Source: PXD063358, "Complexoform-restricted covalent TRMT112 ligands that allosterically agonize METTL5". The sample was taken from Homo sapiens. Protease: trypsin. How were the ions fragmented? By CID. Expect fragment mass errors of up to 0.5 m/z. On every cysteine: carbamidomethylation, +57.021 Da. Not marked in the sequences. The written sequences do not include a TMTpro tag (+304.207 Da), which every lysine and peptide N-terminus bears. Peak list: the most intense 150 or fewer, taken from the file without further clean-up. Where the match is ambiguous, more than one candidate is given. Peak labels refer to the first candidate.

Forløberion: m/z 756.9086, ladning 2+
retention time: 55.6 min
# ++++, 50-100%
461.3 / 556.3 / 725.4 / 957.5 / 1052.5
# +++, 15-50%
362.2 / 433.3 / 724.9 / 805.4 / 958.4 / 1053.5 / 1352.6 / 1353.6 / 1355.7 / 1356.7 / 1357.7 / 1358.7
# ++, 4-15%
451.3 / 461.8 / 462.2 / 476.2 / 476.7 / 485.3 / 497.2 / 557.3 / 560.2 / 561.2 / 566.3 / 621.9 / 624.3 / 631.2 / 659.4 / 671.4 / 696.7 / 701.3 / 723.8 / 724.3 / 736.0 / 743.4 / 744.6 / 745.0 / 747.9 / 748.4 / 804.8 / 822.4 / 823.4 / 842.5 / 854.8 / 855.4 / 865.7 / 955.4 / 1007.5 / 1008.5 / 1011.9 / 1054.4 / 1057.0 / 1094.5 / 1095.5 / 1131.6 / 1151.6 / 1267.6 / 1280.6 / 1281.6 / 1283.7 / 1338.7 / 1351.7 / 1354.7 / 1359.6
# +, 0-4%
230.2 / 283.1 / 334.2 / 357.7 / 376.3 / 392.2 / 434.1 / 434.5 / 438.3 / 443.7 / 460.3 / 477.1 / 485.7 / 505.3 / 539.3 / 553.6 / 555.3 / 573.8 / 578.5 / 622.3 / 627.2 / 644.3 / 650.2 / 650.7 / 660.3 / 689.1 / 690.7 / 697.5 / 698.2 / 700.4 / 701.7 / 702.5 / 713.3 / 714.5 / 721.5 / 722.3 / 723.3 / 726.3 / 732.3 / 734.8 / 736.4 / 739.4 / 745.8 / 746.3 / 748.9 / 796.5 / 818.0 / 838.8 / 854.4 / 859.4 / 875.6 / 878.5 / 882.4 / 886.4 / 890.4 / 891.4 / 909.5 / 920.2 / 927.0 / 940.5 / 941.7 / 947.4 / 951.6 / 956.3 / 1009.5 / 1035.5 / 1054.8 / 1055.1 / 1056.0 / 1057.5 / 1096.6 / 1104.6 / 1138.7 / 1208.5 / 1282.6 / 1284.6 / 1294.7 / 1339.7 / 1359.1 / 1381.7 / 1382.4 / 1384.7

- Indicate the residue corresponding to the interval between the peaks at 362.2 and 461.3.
  Delta = 99.1; match: valine (V) (residue mass 99.1).

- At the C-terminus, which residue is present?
  The residue is arginine (R).

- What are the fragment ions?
  y(4) (556.3); y(9) (1052.5); y(10) (1151.6); b(1) (362.2); b(2) (461.3); b(5) (743.4); b(6) (842.5); b(7) (957.5); b(8) (1104.6); b(9) (1267.6); b(10) (1338.7); y(3)-NH3 (392.2); y(4)-NH3 (539.3); y(9)-NH3 (1035.5); b(5)-H2O (725.4); b(7)-NH3 (940.5); a(1) (334.2); a(2) (433.3); precursor-H2O^2 (747.9); y(4) M+1 (557.3); b(5)-H2O M+1 (726.3); b(5) M+1 (744.6); b(7) M+1 (958.4); y(9) M+1 (1053.5); b(10) M+1 (1339.7)

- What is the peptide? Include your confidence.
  {"GVPGQVDFYAR": 0.99}

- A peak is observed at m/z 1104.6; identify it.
  m/z 1104.6 corresponds to b(8), i.e. the first 8 residues (GVPGQVDF), charge 1+.

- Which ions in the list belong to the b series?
  b1, b2, b5, b6, b7, b8, b9 and b10.